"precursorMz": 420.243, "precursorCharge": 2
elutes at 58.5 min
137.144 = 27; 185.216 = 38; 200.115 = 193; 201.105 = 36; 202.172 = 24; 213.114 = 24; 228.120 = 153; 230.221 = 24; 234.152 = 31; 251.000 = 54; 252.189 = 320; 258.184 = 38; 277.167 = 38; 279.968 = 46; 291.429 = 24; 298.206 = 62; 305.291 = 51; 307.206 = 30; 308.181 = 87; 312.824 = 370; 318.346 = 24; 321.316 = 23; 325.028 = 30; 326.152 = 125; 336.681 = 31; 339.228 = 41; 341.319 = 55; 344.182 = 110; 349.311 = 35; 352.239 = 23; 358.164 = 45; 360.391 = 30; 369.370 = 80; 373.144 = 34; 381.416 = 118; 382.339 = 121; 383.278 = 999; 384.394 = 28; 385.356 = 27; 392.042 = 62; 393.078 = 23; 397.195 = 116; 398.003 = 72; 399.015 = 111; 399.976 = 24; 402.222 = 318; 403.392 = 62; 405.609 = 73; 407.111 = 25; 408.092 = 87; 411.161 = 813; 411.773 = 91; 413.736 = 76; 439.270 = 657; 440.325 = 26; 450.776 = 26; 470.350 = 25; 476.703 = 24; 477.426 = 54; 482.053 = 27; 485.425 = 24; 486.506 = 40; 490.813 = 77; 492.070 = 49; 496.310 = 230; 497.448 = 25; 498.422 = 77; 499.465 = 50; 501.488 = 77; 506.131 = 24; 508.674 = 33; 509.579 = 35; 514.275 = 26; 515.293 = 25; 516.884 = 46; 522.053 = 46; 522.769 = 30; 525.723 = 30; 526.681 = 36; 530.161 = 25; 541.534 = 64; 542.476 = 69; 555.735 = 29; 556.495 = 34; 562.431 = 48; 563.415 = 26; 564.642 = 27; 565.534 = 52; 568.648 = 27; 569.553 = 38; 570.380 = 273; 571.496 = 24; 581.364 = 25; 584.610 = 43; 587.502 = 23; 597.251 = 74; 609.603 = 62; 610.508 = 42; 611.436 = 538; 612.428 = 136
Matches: not identified
Observed mass: 838.471 Da

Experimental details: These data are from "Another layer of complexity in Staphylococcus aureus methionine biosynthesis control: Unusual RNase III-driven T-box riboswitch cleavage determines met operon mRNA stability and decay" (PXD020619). organism=Staphylococcus aureus subsp. aureus str. Newman. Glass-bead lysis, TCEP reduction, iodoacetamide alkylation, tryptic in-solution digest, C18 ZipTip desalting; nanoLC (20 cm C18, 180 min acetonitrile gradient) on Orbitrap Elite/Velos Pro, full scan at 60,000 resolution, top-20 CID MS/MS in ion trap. Proteolysis: trypsin. MS2 fragmentation method: CID.